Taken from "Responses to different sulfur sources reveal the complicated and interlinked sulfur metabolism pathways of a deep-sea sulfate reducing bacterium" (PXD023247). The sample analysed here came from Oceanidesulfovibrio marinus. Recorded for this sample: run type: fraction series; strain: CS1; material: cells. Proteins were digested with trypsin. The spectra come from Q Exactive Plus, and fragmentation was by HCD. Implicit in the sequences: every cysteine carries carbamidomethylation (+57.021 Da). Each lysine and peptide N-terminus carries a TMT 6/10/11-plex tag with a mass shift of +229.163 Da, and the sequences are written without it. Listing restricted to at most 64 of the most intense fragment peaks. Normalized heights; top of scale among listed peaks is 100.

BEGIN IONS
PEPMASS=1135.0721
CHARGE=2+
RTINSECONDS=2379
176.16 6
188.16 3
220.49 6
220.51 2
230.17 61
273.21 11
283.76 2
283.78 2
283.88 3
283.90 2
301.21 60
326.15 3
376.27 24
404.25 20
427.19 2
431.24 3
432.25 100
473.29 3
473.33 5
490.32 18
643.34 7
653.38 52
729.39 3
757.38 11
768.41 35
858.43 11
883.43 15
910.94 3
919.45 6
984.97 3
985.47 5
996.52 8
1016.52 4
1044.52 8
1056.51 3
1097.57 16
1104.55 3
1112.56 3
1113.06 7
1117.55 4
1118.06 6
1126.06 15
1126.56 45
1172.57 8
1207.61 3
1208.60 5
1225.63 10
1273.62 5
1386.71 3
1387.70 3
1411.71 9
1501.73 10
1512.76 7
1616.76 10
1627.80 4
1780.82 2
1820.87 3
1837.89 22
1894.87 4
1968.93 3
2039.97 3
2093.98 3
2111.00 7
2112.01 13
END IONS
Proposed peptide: AMPNNTWQTLDDYNK, 99%
Formula: C94[13C]8H155N23[15N]2O31S | Error: +2.0 ppm | Explained intensity: 87% | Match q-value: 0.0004 | Neutral mass: 2268.130 Da | Peptide ends: one end was not made by the enzyme
Peak identities:
432.25	b2
230.17	intact tag
301.21	b1
653.38	y3
1126.56	p-NH3^2
768.41	y4
376.27	y1
1837.89	y13
404.25	a2
490.32	y2
1097.57	y7
883.43	y5
1126.06	p-H2O^2
273.21	a1
858.43	b6
757.38	b5
1501.73	b11
1616.76	b12
1225.63	y8
1411.71	y9
1044.52	b7
1172.57	b8
996.52	y6
643.34	b4
1512.76	y10
919.45	y13^2
985.47	y14^2 isotope
1208.60	y8-NH3
1273.62	b9
1016.52	a7
1968.93	y14
1387.70	b10 isotope
984.97	y14^2
1386.71	b10
1820.87	y13-NH3
473.29	y2-NH3
326.15	int PNN
910.94	y13-NH3^2
1207.61	y8-H2O
729.39	a5
427.19	int PNNT